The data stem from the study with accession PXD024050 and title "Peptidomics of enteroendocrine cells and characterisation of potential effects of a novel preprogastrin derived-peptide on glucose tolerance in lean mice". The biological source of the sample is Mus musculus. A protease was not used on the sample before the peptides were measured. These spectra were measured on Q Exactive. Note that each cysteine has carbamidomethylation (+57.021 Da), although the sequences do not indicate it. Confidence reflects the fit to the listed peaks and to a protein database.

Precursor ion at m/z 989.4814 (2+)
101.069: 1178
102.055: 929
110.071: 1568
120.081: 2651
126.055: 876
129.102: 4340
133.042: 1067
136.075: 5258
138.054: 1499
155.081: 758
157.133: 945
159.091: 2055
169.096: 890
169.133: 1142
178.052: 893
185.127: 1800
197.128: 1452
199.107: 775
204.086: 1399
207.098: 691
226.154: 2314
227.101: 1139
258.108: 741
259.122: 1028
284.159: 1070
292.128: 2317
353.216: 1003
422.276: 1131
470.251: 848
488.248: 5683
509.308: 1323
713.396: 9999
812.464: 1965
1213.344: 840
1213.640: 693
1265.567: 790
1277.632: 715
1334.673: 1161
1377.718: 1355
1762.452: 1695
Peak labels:
713.396	y6
488.248	y4
136.075	imm(Y)
292.128	y2
226.154	internal PK
159.091	imm(W)
812.464	y7
185.127	b2
197.128	internal VP
509.308	internal PKPVS
1334.673	y13
169.133	internal VP-CO
422.276	internal VPKP
284.159	internal PVS
157.133	a2
102.055	imm(E)
1265.567	b14
Assignment: LAEDGGTGGGSTYVPKPVSW
Match confidence: 90%
Mods: none
Molecular formula: C88H132N22O30
Backbone bonds with an ion: 6 of 19